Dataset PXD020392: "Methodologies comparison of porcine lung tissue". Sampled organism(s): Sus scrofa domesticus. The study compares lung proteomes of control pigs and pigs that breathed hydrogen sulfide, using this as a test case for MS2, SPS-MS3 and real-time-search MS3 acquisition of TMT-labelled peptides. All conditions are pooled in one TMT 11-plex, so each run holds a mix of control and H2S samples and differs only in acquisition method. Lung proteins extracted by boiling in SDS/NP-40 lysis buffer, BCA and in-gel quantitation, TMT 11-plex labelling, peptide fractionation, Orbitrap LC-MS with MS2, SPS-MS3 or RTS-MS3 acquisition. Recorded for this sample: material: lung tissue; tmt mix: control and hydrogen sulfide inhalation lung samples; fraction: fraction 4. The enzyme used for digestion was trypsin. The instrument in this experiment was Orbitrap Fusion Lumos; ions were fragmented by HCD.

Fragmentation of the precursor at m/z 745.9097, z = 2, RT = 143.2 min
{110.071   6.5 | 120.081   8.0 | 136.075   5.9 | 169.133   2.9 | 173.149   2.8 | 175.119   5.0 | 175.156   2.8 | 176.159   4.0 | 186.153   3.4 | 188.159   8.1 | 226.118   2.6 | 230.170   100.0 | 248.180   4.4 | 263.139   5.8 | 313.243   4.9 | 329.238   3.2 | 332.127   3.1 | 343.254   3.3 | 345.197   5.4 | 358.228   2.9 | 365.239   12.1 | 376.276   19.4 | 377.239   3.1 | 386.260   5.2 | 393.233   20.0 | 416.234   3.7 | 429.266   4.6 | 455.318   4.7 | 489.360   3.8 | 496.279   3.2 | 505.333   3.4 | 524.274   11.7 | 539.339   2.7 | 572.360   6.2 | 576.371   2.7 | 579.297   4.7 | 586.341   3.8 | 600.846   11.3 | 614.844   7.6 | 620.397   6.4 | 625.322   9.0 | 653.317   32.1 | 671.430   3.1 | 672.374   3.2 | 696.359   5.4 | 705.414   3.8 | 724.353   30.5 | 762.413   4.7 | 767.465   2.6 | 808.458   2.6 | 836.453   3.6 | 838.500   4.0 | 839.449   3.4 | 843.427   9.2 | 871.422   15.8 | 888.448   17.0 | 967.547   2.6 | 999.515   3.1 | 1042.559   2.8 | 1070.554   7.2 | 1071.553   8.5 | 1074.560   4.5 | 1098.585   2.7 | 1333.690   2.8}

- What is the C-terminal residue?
  Phenylalanine (F).

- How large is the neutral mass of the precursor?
  1489.805 Da, where the mass equals 2 times (m/z − 1.00728).

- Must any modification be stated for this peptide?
  Yes, this peptide has a TMT 6/10/11-plex tag on the N-terminus and a TMT 6/10/11-plex tag on K6.

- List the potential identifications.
  * [TMT6plex]-YMEAFK[TMT6plex]PF (prob. 0.99)

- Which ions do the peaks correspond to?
  120.081,imm F
136.075,imm Y
230.170,cleaved tag
263.139,y2
332.127,internal-MEA
365.239,a1
393.233,b1
496.279,a2
524.274,b2
576.371,internal-AFK[TMT6plex]
614.844,b6^2
620.397,y3
625.322,a3
653.317,b3
696.359,a4
705.414,internal-EAFK[TMT6plex]
724.353,b4
767.465,y4
838.500,y5
843.427,a5
871.422,b5
967.547,y6
1098.585,y7

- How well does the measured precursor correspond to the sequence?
  theoretical_mz=745.9095; error=+0.2 ppm.

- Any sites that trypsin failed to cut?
  Count: 0.